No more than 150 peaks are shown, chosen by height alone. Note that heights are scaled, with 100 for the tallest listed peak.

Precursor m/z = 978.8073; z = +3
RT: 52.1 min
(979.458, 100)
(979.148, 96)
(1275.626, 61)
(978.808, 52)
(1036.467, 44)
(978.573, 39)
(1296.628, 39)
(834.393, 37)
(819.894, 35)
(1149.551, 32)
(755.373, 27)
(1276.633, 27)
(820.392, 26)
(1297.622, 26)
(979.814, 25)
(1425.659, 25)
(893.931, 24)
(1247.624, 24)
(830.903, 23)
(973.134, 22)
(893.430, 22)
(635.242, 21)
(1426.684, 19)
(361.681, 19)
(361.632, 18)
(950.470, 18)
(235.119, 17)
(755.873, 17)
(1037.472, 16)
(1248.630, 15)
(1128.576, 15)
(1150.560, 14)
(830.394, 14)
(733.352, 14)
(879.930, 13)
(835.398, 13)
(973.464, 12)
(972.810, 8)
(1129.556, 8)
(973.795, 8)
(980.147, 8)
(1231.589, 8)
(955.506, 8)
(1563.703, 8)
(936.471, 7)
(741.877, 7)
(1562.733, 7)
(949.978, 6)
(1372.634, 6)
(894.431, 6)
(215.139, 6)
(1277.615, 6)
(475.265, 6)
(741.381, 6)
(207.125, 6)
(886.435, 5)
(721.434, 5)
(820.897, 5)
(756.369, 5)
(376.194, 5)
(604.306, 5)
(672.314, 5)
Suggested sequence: ELESSRPVETFPHEFLW(ox)TEEVNSR [tentative]
Observed mass: 2933.400 Da
Assigned peaks:
- 376.194: y3
- 475.265: y4
- 604.306: y5
- 733.352: y6
- 834.393: y7
- 1036.467: y8
- 1149.551: y9
- 1296.628: y10
- 1425.659: y11
- 1562.733: y12
- 830.394: y13^2+
- 1275.626: b11
- 755.373: b13^2+
- 819.894: b14^2+
- 893.430: b15^2+
- 949.978: b16^2+
- 215.139: a2
- 1247.624: a11
- 972.810: parent-H2O^3+
- 973.134: parent-NH3^3+
- 978.808: parent^3+
- 207.125: int. PH-CO
- 235.119: int. PH
- 755.873: b13^2+ M+1
- 756.369: b13^2+ M+2
- 820.392: b14^2+ M+1
- 820.897: b14^2+ M+2
- 830.903: y13^2+ M+1
- 835.398: y7 M+1
- 893.931: b15^2+ M+1
- 894.431: b15^2+ M+2
- 973.464: parent-NH3^3+ M+1
- 973.795: parent-NH3^3+ M+2
- 979.148: parent^3+ M+1
- 1037.472: y8 M+1
- 1150.560: y9 M+1
- 1248.630: a11 M+1
- 1276.633: b11 M+1
- 1297.622: y10 M+1

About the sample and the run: Sample species: Dictyostelium discoideum. The digesting enzyme was trypsin. Instrument = Q Exactive; fragmentation = HCD.